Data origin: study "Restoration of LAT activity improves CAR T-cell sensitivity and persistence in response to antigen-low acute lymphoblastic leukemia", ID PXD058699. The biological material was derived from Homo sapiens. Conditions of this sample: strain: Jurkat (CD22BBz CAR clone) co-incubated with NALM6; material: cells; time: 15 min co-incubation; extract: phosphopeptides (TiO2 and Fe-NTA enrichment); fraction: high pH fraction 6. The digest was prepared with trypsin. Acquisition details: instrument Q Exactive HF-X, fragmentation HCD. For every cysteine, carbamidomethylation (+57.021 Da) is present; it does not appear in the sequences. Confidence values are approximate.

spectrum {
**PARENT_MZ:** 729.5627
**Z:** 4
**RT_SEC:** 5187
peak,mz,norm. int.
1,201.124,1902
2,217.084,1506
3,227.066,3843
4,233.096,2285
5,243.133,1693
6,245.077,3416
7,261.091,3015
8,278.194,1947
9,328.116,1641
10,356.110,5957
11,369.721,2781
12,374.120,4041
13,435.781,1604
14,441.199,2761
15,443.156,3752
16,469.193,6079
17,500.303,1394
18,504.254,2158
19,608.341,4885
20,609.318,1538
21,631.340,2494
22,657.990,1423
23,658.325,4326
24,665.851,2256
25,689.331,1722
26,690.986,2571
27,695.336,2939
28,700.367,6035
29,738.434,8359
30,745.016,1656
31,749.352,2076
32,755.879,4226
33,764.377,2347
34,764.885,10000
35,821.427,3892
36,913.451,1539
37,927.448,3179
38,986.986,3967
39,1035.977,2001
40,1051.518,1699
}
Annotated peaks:
ion	m/z
y2 +PR[Label:13C(6)]	278.19
y6	738.43
y6 2+	369.72
y7 2+ +K[Label:2H(4)]	435.78
y8 2+ +E	500.30
y10 2+ +SE	608.34
y11 2+ +D	665.85
y12 2+ +S[Phospho]	749.35
b2 +ED	245.08
b3 +E	374.12
y12-H3PO4 2+	700.37
y13-H3PO4 2+	764.89
y14-H3PO4 2+	821.43
y17-H3PO4 2+	1035.98
b2-H2O	227.07
b3-H2O	356.11
b4-H2O	469.19
a2	217.08
int ME-CO	233.10
int EL	243.13
int ME	261.09
Best hit: EDELMEFS[Phospho]DLES[Phospho]DSEEK[Label:2H(4)]PCAK[Label:2H(4)]PR[Label:13C(6)], probability 85% / anything else, probability 15%
PTMs: phosphorylation on S8, phosphorylation on S12, a SILAC label on K17, a SILAC label on K21 and a heavy SILAC label on R23; Calculated monoisotopic mass: 2914.1874 Da; Error: +11.8 ppm; Bond coverage: 9 of 22; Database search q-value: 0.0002; Protein's organism: Homo sapiens; Neutral mass: 2914.222 Da